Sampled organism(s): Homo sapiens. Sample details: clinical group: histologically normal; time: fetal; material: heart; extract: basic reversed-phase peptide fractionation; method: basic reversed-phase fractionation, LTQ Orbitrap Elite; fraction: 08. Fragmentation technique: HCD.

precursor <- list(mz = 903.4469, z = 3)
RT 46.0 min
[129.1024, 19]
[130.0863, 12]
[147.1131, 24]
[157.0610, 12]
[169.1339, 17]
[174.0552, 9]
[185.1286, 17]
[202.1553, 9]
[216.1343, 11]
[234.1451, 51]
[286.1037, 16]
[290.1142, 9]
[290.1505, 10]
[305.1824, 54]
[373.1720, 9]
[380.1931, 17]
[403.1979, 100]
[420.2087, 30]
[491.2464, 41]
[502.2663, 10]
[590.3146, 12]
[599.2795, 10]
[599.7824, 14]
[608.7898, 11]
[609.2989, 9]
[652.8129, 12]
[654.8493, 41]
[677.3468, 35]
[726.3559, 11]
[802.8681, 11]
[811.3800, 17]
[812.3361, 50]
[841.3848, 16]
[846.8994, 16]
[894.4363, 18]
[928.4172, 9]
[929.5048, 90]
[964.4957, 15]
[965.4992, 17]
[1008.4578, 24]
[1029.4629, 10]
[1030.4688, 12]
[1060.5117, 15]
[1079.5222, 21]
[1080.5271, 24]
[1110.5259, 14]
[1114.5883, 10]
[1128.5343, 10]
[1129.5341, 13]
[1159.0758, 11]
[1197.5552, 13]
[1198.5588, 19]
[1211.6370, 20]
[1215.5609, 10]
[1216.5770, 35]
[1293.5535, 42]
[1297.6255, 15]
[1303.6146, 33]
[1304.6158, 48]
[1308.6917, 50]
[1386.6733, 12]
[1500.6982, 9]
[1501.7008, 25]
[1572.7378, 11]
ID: GVSFSASGSRLAWVSHDSTVSVADASK - fairly high, 90%
Mods: none; Chemical formula: C116H182N34O41; Theoretical neutral mass: 2707.3202 Da; Bond coverage: 11 of 26; Organism: Homo sapiens; Order not fixed by the main ion series: G1-V14, S18-V20
Fragment annotation:
* 129.10 = a2
* 130.09 = y1-NH3
* 147.11 = y1
* 216.13 = a3
* 234.15 = y2
* 305.18 = y3
* 373.17 = SVAD internal
* 420.21 = y4
* 491.25 = y5
* 590.31 = y6
* 608.79 = y12 2+
* 677.35 = y7
* 964.50 = y10
* 965.50 = y10 isotope
* 1079.52 = y11
* 1080.53 = y11 isotope
* 1216.58 = y12
* 1303.61 = y13
* 1304.62 = y13 isotope